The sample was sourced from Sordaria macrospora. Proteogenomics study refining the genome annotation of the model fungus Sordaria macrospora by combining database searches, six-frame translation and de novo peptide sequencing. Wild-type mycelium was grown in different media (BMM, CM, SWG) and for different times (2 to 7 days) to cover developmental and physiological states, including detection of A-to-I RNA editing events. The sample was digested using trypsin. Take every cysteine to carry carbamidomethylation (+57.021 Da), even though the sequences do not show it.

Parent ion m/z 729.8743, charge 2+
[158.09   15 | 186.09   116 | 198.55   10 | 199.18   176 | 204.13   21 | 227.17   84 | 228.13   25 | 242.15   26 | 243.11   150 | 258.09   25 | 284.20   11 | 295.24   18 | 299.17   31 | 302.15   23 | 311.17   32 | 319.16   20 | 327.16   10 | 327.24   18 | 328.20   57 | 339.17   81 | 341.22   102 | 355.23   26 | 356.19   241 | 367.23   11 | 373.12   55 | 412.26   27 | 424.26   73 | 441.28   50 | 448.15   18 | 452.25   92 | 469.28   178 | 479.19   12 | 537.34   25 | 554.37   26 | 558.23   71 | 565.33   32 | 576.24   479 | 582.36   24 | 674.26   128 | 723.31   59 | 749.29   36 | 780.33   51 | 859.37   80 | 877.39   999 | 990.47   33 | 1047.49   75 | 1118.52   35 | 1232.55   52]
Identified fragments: 204.13 y2 | 319.16 y3 | 479.19 y4 | 576.24 y5 | 723.31 y6 | 780.33 y7 | 877.39 y8 | 990.47 y9 | 1047.49 y10 | 1118.52 y11 | 1232.55 y12 | 227.17 b2 | 341.22 b3 | 412.26 b4 | 469.28 b5 | 582.36 b6 | 558.23 y5-H2O | 859.37 y8-H2O | 452.25 b5-NH3 | 565.33 b6-NH3 | 199.18 a2 | 441.28 a5 | 554.37 a6 | 158.09 int. NA-CO | 186.09 int. NA | 228.13 int. IN | 242.15 int. AGI | 243.11 int. NAG | 258.09 int. PC | 299.17 int. INA | 302.15 int. PGF | 356.19 int. INAG | 373.12 int. PCD | 674.26 int. PGFPCD
Matches:
* IINAGIPGFPCDGK - high
Chemical formula: C65H103N17O19S; Calculated monoisotopic mass: 1457.7337 Da; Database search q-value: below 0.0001; Protein match: Xaa-Pro aminopeptidase (SMACR_02260, A0A8S8ZKV1); Location: 577-590; Neutral mass: 1457.734 Da